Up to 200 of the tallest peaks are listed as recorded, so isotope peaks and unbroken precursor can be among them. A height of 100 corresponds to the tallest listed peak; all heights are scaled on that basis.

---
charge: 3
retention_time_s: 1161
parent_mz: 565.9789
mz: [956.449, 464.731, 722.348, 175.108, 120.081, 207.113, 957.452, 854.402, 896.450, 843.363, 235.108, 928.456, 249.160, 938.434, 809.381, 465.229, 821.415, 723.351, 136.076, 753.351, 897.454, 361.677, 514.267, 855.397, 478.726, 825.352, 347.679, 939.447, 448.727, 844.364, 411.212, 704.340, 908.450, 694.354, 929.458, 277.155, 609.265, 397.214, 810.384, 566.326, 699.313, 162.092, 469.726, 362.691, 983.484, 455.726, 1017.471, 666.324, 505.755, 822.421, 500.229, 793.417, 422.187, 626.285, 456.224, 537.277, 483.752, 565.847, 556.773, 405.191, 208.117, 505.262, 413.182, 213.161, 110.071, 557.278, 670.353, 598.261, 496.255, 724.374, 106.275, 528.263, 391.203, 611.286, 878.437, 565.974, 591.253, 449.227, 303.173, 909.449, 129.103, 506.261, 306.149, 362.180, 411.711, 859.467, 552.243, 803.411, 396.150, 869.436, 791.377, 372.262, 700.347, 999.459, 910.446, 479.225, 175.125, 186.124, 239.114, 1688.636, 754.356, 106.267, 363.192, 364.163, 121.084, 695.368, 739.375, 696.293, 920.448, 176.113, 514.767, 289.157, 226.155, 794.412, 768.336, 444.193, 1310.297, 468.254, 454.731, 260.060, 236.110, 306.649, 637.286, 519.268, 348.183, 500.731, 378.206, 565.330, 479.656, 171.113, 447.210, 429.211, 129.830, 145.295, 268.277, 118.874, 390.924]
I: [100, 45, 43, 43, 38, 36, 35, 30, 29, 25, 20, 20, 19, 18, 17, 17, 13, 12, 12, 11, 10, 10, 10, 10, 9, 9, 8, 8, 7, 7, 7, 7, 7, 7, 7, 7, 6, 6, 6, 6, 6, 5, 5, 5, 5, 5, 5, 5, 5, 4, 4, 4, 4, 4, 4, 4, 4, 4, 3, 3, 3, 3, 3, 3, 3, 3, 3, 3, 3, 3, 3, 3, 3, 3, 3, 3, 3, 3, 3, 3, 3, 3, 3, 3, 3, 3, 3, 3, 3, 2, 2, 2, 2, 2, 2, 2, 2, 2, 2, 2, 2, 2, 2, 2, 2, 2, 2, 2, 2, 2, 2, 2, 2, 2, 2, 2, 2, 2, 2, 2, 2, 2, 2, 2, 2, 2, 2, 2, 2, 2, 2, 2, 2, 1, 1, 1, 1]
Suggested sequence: TDRTHLIEAWTPKK
How sure: 0.85
Calculated mass: 1694.9104 Da
Mass error: +2.6 ppm
Share of listed intensity explained: 4%
Bonds covered: 6 of 13
Source protein: A-type ATP synthase subunit I (atpI, Q6LYF2)
Species: Methanococcus maripaludis
Neutral mass: 1694.915 Da
Interpreted peaks: 372.26 (y3); 859.47 (y7); 611.29 (b5); 306.15 (b5^2); 724.37 (b6); 362.69 (b6^2); 483.75 (b8^2); 519.27 (b9^2); 129.10 (y1-18); 565.97 (precursor^3); 110.07 (immonium H); 306.65 (b5^2 isotope); 363.19 (b6^2 isotope)

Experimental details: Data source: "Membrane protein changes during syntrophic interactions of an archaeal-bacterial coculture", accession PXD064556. The study covers Nitratidesulfovibrio vulgaris str. Hildenborough and Methanococcus maripaludis S2. Stationary-phase cells pelleted, washed, sonicated in Tris; 100 µg protein reduced, alkylated and trypsin-digested by protein aggregation capture; peptides analysed by EASY nanoLC1000 with Orbitrap Exploris 480 MS/MS, label-free. Experimental condition: treatment: monoculture; material: whole cells; medium: CCMA medium, anaerobic, 37 °C; time: stationary phase. Proteins were cut into peptides with trypsin. MS2 spectra: HCD, acquired on Orbitrap Exploris 480.